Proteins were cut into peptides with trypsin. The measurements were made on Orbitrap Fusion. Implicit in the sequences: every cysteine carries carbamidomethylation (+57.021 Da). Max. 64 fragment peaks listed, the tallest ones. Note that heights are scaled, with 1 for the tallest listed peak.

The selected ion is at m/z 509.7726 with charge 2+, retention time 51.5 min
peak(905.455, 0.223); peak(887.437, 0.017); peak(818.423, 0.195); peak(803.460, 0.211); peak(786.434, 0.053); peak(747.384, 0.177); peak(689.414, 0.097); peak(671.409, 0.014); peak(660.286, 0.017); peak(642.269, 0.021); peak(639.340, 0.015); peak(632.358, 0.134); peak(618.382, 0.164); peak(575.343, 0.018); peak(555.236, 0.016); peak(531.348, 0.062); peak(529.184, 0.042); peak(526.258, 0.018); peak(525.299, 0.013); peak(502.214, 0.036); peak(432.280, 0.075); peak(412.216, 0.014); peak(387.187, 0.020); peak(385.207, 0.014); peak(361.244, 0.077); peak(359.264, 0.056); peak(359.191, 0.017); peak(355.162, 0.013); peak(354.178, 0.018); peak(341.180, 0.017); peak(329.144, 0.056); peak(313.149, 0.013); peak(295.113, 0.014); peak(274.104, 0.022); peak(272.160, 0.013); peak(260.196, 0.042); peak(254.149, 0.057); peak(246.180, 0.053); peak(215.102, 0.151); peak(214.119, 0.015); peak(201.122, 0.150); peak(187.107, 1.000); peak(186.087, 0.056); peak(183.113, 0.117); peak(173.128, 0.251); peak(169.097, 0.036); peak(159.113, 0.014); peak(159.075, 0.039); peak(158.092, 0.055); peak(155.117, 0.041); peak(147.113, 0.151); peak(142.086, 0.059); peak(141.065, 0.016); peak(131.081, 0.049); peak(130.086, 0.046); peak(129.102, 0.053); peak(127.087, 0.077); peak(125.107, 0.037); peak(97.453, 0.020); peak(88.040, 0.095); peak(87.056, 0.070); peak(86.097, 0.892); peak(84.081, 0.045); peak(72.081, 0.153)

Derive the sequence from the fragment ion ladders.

Neutral mass 1017.531 Da (precursor m/z 509.7726, 2+).

y ladder, read from the C-terminal end, beginning with water plus a proton (19.018):
y1 147.113: +128.095 = K
y2 246.180: +99.067 = V
y3 359.264: +113.084 = L/I
y5 575.343: +216.079 = a gap that could be D + T, or E + S
y6 632.358: +57.015 = G
y7 747.384: +115.026 = D
y8 818.423: +71.039 = A
y9 905.455: +87.032 = S
The gap from the last y ion to the whole peptide (MH+) is 113.08, which corresponds to L/I

Beginning at a proton (1.007), read the b ions from the N-terminus:
b2 201.122: +200.115 = a gap that could be L/I + S, or T + V
b3 272.160: +71.038 = A
b4 387.187: +115.027 = D
b? 660.286: +273.099 = a gap that could be C(+57.02) + L/I, or S + W
MH+ - H2O - last b ion: 340.24 = an open gap

What the steps support is LSADG<gap 216.079>LVK; they leave the rest open. Any L could be I.

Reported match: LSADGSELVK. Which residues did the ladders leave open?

216.079 = SE (calculated 216.075)
The whole peptide comes to 1017.534 Da, against 1017.531 measured.

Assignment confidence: 0.99
Ion assignments:
Imm-V	72.081
Imm-K-NH3	84.081
Imm-L/I	86.097
Imm-D	88.040
y1-H2O	129.102
y1-NH3	130.086
int SA-CO	131.081
int SA-H2O	141.065
y1	147.113
int SA	159.075
a2	173.128
b2-H2O	183.113
b2	201.122
y2	246.180
b3-H2O	254.149
b3	272.160
int SAD	274.104
a4	359.191
y3	359.264
b4	387.187
y5	575.343
y6	632.358
b7-H2O	642.269
b7	660.286
y7	747.384
y8	818.423
y9-H2O	887.437
y9	905.455